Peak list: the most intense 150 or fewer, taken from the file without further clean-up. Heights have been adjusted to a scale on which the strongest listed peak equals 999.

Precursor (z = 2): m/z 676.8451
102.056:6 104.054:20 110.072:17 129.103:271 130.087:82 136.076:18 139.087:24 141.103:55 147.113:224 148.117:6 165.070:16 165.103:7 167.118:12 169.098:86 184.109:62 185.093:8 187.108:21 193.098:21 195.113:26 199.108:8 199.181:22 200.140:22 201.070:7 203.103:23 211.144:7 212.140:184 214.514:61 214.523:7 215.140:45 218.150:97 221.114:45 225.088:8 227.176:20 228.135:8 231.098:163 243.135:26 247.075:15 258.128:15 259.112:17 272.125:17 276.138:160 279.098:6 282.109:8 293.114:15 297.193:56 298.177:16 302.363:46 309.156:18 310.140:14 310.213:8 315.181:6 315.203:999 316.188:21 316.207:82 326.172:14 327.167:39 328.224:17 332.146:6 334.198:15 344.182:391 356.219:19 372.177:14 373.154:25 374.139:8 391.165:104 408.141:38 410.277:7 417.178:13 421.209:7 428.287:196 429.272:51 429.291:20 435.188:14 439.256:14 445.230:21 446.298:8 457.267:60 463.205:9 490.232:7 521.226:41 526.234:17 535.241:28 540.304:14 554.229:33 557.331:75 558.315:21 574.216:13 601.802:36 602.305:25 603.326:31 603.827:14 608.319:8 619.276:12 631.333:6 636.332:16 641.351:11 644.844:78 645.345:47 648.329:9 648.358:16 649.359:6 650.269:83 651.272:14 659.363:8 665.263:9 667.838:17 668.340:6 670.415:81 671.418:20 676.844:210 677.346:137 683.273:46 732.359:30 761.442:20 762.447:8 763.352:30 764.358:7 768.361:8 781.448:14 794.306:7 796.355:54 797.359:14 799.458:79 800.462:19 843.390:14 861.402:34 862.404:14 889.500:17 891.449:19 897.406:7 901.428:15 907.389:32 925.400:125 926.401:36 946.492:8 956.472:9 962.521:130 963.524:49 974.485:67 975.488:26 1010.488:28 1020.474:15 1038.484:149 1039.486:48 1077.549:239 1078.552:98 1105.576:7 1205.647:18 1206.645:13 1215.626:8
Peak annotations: 147.113 y1+, 218.150 y2+, 315.203 y3+, 428.287 y4+, 557.331 y5+, 670.415 y6+, 799.458 y7+, 962.521 y8+, 1077.549 y9+, 1205.647 y10+, 603.326 y10++, 276.138 b2+, 391.165 b3+, 554.229 b4+, 683.273 b5+, 796.355 b6+, 925.400 b7+, 463.205 b7++, 1038.484 b8+, 129.103 y1-H2O+, 130.087 y1-NH3+, 200.140 y2-H2O+, 297.193 y3-H2O+, 298.177 y3-NH3+, 410.277 y4-H2O+, 540.304 y5-NH3+, 781.448 y7-H2O+, 212.140 b2-CH4SO+, 258.128 b2-H2O+, 259.112 b2-NH3+, 327.167 b3-CH4SO+, 373.154 b3-H2O+, 374.139 b3-NH3+, 490.232 b4-CH4SO+, 619.276 b5-CH4SO+, 665.263 b5-H2O+, 732.359 b6-CH4SO+, 861.402 b7-CH4SO+, 907.389 b7-H2O+, 974.485 b8-CH4SO+, 1020.474 b8-H2O+, 526.234 a4+, 768.361 a6+, 897.406 a7+, 1010.488 a8+, 644.844 parent-CH4SO++, 667.838 parent-H2O++, 676.844 parent++, 141.103 int. PA-CO, 169.098 int. PA, 211.144 int. IP, 215.140 int. EI-CO, 243.135 int. EI, 279.098 int. DY, 293.114 int. YE, 356.219 int. IEI, 372.177 int. EIE, 408.141 int. DYE, 521.226 int. DYEI, 535.241 int. YEIE, 102.056 E immonium, 104.054 M immonium, 136.076 Y immonium, 148.117 y1+ isotope, 316.207 y3+ isotope, 429.291 y4+ isotope, 603.827 y10++ isotope, 645.345 parent-CH4SO++ isotope, 668.340 parent-H2O++ isotope, 671.418 y6+ isotope, 677.346 parent++ isotope, 797.359 b6+ isotope, 800.462 y7+ isotope, 862.404 b7-CH4SO+ isotope, 926.401 b7+ isotope, 963.524 y8+ isotope, 975.488 b8-CH4SO+ isotope, 1039.486 b8+ isotope, 1078.552 y9+ isotope, 1206.645 y10+ isotope
What it could be:
1) M(+15.99)KDYEIEIPAK | 0.99
Modifications: oxidation on M1 | Molecular formula: C60H97N13O20S | Bond coverage: 10 of 10 | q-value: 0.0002 | Precursor neutral mass: 1351.676 Da | Termini: one end was not made by the enzyme | Order not shown by the fragments: none

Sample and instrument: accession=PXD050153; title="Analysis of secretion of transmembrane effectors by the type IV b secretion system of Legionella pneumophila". The material is from Legionella pneumophila. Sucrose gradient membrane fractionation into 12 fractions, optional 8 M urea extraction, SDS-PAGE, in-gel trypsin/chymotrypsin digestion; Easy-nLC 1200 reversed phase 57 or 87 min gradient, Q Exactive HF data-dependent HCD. Proteolysis: trypsin. The peptide ions were fragmented by HCD.